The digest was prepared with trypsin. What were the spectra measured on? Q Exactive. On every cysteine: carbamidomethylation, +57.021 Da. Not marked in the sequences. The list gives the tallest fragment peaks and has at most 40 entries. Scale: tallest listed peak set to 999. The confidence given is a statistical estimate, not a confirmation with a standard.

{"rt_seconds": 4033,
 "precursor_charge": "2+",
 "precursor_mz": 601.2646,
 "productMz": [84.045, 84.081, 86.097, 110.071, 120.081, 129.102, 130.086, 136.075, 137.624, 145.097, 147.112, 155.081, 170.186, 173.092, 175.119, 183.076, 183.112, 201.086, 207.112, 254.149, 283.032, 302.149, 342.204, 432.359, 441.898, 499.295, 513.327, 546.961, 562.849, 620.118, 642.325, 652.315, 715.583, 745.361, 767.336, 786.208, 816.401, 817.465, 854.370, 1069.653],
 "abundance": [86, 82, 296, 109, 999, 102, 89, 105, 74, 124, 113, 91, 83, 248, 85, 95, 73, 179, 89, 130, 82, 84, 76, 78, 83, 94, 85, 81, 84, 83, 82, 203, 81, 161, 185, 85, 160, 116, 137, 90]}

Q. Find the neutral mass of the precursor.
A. (m/z − 1.00728) × 2 = 1200.515 Da.

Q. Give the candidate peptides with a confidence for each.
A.
1) EAFSDGMMSVK (confident)

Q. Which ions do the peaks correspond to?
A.
imm. E-H2O	84.05
imm. K-NH3	84.08
imm. F	120.08
y1-H2O	129.10
y1-NH3	130.09
y1	147.11
a2	173.09
b2-H2O	183.08
b2	201.09
y6	652.32
y7	767.34
y8	854.37

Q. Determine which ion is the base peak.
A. m/z: 120.081 | Ion: imm. F | Description: the immonium ion of phenylalanine

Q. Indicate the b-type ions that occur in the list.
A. b2.

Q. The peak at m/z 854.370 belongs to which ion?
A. m/z 854.370 represents y8, namely the last 8 residues (SDGMMSVK), charge 1+.